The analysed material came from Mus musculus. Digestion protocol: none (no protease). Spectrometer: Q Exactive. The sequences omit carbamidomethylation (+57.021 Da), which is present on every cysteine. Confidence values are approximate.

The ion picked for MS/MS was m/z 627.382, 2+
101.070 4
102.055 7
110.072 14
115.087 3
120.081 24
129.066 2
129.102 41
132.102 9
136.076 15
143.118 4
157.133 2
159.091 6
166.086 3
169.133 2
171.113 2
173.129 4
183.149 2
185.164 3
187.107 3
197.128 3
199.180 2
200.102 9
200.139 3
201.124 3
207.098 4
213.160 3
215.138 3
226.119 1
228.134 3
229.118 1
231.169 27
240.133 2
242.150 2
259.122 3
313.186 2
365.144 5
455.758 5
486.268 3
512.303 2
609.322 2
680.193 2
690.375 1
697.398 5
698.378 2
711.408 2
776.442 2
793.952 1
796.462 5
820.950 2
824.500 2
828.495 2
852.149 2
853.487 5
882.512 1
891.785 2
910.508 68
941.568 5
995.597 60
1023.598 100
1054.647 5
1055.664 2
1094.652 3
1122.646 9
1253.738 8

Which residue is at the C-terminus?
Leucine or isoleucine, L/I.

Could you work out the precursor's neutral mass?
Using (m/z − 1.00728) × 2, the mass is 1252.749 Da.

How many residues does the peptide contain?
Peptide length = 12 residues.

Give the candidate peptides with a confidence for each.
* AQILRDVGGIVL (0.99)

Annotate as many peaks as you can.
132.102,y1
231.169,y2
828.495,y8
941.568,y9
1054.647,y10
200.102,b2
313.186,b3
697.398,b6
796.462,b7
853.487,b8
910.508,b9
455.758,b9++
1023.598,b10
512.303,b10++
1122.646,b11
213.160,y2-H2O
882.512,a9
995.597,a10
143.118,internal-GI-CO
171.113,internal-GI
228.134,internal-GGI
242.150,internal-QI
101.070,imm Q

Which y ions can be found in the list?
y1, y2, y8, y9 and y10.